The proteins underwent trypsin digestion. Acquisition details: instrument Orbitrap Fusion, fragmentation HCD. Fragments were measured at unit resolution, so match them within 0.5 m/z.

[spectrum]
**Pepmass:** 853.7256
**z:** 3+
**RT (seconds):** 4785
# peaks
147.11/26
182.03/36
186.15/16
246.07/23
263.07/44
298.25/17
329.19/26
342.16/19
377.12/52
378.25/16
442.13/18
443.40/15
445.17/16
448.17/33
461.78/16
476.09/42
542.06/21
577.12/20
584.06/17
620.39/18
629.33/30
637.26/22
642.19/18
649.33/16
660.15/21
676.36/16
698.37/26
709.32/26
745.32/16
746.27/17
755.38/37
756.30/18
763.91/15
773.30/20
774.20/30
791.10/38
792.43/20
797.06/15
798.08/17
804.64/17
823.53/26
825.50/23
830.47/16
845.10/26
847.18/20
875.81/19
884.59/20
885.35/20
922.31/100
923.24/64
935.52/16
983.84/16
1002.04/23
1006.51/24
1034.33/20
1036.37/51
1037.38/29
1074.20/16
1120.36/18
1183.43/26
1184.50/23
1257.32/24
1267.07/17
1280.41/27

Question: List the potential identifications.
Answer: DM(+15.99)NVTTIIEGGQTM(+15.99)NPSTEDFVK - 99%

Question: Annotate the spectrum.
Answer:
- y(1), 147.11
- y(2), 246.07
- b(2), 263.07
- b(3), 377.12
- b(3) isotope, 378.25
- y(8)++, 461.78
- b(4), 476.09
- b(5), 577.12
- b(12)-H2O++, 629.33
- y(5), 637.26
- b(6)-H2O, 660.15
- y(14)++, 763.91
- b(7)-H2O, 773.30
- b(7)-NH3, 774.20
- b(7), 791.10
- y(7), 825.50
- y(16)++, 885.35
- y(8), 922.31
- y(8) isotope, 923.24
- y(9), 1036.37
- y(9) isotope, 1037.38
- y(10), 1183.43
- y(10) isotope, 1184.50

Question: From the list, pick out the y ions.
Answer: y1, y2, y5, y7, y8, y9, y10, y14 and y16.

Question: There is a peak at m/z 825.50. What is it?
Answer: At m/z 825.50: y(7), corresponding to the last 7 residues (STEDFVK), charge 1+.